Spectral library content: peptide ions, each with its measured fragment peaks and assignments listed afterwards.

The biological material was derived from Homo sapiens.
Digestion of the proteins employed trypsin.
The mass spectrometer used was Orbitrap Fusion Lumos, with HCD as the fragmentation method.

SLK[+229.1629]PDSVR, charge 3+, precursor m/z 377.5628
110.071	21	?
112.087	2	imm R-NH3
115.087	3	?
116.071	4	?
120.081	8	?
136.076	8	?
139.087	1	?
141.102	2	?
147.112	2	?
158.092	9	y1-NH3
158.613	2	?
159.077	2	?
159.113	10	?
166.061	2	?
173.149	2	?
175.119	41	y1
175.156	3	?
176.160	7	?
178.316	2	?
178.335	3	?
185.092	7	?
186.152	2	?
187.108	3	?
188.160	5	?
203.066	2	?
213.087	9	?
229.168	3	?
230.143	1	?
230.170	68	whole tag
235.083	3	?
244.165	4	?
247.197	1	?
248.182	3	?
252.108	2	?
256.130	2	?
257.162	6	y2-NH3
273.213	3	?
274.187	5	y2
278.147	2	y5-H2O++
280.684	2	?
282.109	4	int. PDS-H2O
284.125	5	?
285.134	2	?
287.154	16	y5++
287.192	6	?
289.208	28	?
296.171	2	?
299.192	7	?
300.119	10	int. PDS
301.208	11	?
313.243	2	?
316.203	3	?
316.260	1	?
317.203	100	?
326.182	2	?
328.221	2	b4++
329.212	2	?
332.259	5	?
341.220	2	?
343.209	4	y3-H2O
343.253	2	?
344.192	4	y3-NH3
345.200	2	?
353.183	5	?
360.249	3	?
361.220	68	y3
371.193	3	?
381.180	2	?
384.281	3	?
386.253	2	?
386.298	4	?
387.266	2	?
399.189	2	int. PDSV
400.277	2	?
402.234	2	?
402.292	36	?
408.273	4	?
412.276	6	?
414.292	39	?
416.214	1	?
423.762	5	?
429.302	3	?
430.287	31	?
447.313	10	?
458.237	4	y4-H2O
459.220	6	y4-NH3
463.306	2	?
473.329	6	?
476.246	61	y4
487.329	8	?
490.362	1	?
501.347	2	?
505.328	2	?
555.288	2	y5-H2O
556.274	6	y5-NH3
558.381	14	b3
560.359	3	?
573.196	2	?
573.299	57	y5
816.534	2	?
Probability correct: 0.99

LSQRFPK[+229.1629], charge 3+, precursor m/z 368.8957
110.071	13	?
112.087	8	imm R-NH3
115.087	7	?
116.071	6	?
120.081	18	imm F
125.108	4	?
136.076	3	?
155.118	3	?
157.109	5	?
158.093	16	?
173.129	11	a2
173.149	4	?
175.119	37	?
175.157	3	?
178.335	6	?
181.061	5	?
185.092	3	?
188.160	5	?
199.181	3	?
201.124	4	b2
212.104	3	?
213.069	8	?
216.098	15	?
219.149	3	?
222.122	3	?
223.121	3	?
226.119	4	?
229.167	3	?
230.171	81	whole tag
230.197	3	?
237.169	10	y2++
241.066	8	?
245.126	11	?
250.131	3	?
251.115	6	?
259.156	7	?
262.152	4	?
268.141	12	?
285.166	6	?
287.192	8	?
313.245	5	?
316.204	12	?
319.210	4	?
320.137	4	?
338.147	5	?
344.201	9	?
349.246	8	?
355.173	13	?
360.225	8	?
361.220	7	?
367.230	6	?
372.200	24	int. SQR
376.277	53	y1
377.240	25	?
380.247	3	?
386.263	9	?
388.754	10	y4++
415.940	3	?
432.234	3	int. QRF
435.264	3	?
443.779	5	?
444.273	8	y5-NH3++
448.313	5	?
452.783	28	y5++
463.274	3	?
464.274	6	?
472.326	3	?
473.330	87	y2
474.254	3	?
476.308	16	?
487.302	8	?
491.274	14	?
495.798	3	?
496.299	100	y6++
501.291	3	?
508.288	6	?
519.268	7	int. SQRF
544.846	4	?
545.334	4	?
563.332	8	?
564.305	3	?
565.312	6	?
579.328	6	?
580.328	18	?
581.332	19	?
582.336	24	?
602.378	2	?
620.397	24	y3
634.331	9	?
730.409	5	?
746.427	3	?
747.433	9	?
750.443	3	?
759.470	6	y4-NH3
762.424	4	?
816.441	3	?
817.439	7	?
833.459	7	?
834.464	43	?
837.470	12	?
Probability correct: 0.99